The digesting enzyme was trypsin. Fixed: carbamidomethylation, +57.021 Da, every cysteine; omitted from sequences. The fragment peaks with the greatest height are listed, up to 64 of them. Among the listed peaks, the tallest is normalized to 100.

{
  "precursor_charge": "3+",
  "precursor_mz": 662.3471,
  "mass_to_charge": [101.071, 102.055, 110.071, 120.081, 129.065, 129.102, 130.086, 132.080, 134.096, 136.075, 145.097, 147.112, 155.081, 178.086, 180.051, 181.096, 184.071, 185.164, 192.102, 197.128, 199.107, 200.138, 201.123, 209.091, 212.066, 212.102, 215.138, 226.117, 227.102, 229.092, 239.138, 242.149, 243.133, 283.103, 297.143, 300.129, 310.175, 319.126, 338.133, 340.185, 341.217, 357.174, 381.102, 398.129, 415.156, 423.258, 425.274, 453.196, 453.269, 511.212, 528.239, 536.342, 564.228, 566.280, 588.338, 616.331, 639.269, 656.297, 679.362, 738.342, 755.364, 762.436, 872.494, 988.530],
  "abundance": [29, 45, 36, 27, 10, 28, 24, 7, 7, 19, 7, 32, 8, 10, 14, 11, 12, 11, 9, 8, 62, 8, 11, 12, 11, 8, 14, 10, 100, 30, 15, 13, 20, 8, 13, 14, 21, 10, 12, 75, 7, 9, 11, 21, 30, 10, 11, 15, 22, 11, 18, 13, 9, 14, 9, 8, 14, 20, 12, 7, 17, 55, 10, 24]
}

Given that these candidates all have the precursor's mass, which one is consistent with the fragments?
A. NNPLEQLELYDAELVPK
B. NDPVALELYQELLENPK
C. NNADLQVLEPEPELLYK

C

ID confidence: 0.99
Fragment ions: 101.071 immonium Q; 102.055 immonium E; 129.102 y1-H2O; 130.086 y1-NH3; 136.075 immonium Y; 147.112 y1; 212.066 b2-NH3; 229.092 b2; 283.103 b3-NH3; 300.129 b3; 310.175 y2; 340.185 internal-LEP; 341.217 internal-LQV; 357.174 internal-DLQ; 398.129 b4-NH3; 415.156 b4; 423.258 y3; 453.196 internal-EPEP; 453.269 internal-PELL; 511.212 b5-NH3; 528.239 b5; 536.342 y4; 566.280 internal-PEPEL; 616.331 internal-PELLY; 639.269 b6-NH3; 656.297 b6; 679.362 internal-PEPELL; 738.342 b7-NH3; 755.364 b7; 762.436 y6; 988.530 y8